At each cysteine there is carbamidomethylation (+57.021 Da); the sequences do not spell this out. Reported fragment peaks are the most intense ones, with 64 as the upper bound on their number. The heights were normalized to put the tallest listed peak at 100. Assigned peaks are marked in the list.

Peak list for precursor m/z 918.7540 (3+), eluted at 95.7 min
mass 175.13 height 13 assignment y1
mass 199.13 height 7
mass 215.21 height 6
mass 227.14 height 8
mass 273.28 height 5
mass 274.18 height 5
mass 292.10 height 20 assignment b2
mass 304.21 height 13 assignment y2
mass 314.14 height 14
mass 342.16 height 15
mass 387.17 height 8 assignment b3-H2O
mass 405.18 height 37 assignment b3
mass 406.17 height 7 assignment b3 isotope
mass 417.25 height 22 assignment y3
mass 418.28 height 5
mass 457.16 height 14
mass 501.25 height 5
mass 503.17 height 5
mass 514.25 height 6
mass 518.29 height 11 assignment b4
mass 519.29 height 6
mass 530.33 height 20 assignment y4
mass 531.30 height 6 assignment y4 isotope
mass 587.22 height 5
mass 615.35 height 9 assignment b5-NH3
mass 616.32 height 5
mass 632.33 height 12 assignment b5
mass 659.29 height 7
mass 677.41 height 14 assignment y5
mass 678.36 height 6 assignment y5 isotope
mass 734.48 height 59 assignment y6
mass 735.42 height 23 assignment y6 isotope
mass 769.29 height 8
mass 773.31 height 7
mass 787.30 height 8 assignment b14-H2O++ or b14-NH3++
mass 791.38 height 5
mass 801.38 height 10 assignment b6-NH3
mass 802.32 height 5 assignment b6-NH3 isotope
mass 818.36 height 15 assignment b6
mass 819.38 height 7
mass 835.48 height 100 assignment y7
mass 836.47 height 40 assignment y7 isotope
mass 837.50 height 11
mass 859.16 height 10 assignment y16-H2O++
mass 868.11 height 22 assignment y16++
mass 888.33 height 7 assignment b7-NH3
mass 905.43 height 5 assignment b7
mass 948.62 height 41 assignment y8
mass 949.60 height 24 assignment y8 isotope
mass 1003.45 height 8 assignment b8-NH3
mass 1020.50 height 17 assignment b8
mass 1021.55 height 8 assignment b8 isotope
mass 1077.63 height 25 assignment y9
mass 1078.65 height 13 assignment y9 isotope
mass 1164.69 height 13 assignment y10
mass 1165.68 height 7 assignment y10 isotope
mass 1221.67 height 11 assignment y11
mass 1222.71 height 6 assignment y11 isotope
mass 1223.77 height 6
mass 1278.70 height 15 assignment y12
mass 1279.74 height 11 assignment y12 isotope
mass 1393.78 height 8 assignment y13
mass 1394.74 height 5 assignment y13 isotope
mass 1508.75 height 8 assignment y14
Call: MCLLNWSDPEDDGGSEITGFIIER
Assignment confidence: secure
Theoretical neutral mass: 2753.2313 Da
Bonds covered: 21 of 23
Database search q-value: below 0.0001
Protein match: Titin (TTN, Q8WZ42)
Location: 16139-16162
Species: Homo sapiens
Order not fixed by the main ion series: M1-C2, P9-E10

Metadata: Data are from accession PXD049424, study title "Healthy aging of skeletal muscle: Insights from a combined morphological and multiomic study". Source species: Homo sapiens. Digestion of the proteins employed trypsin. Instrument and fragmentation method: Orbitrap Fusion Lumos, HCD. Fragments were measured at unit resolution, so match them within 0.5 m/z.